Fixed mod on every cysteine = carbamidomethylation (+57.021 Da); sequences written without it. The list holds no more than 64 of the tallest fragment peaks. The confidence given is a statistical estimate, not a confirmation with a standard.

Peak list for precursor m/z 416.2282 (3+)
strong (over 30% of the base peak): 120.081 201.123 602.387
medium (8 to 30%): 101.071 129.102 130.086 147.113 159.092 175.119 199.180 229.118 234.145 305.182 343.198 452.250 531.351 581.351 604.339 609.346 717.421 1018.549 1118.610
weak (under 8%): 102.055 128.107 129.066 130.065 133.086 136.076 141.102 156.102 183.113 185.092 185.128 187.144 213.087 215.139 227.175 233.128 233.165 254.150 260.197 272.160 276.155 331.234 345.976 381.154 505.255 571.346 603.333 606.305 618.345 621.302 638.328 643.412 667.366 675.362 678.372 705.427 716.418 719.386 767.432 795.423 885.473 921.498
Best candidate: GANRPLWFASK (99%)
Mods: none
Formula: C58H87N17O14
Monoisotopic mass: 1245.6618 Da
Precursor mass error: +0.7 ppm
Bond coverage: 6 of 10
Residues whose order the peaks leave open: G1-A2, N3-L6
Annotated peaks:
m/z 101.071: a(2)
m/z 120.081: imm(F)
m/z 129.066: b(2)
m/z 129.102: y(1)-H2O
m/z 130.086: y(1)-NH3
m/z 147.113: y(1)
m/z 159.092: imm(W)
m/z 234.145: y(2)
m/z 305.182: y(3)
m/z 452.250: y(4)
m/z 581.351: a(6)
m/z 609.346: b(6)
m/z 621.302: y(5)-NH3
m/z 638.328: y(5)
m/z 767.432: a(7)
m/z 795.423: b(7)
m/z 1118.610: y(9)

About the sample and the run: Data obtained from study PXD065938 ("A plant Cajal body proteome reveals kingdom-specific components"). The sample was sourced from Nicotiana benthamiana. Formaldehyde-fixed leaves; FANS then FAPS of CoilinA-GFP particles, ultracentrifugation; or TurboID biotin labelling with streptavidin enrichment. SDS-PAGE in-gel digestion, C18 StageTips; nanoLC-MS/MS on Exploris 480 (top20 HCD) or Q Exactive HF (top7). Conditions of this sample: material: leaf nuclear fractions and isolated Cajal bodies; extract: fluorescence-activated sorted nuclei and particles, crosslink reversed; method: label-free, Orbitrap Exploris 480, top20 HCD; pooled peak list. Protein digestion was performed with trypsin. The software merged each recognised isotope cluster into one peak at charge 1.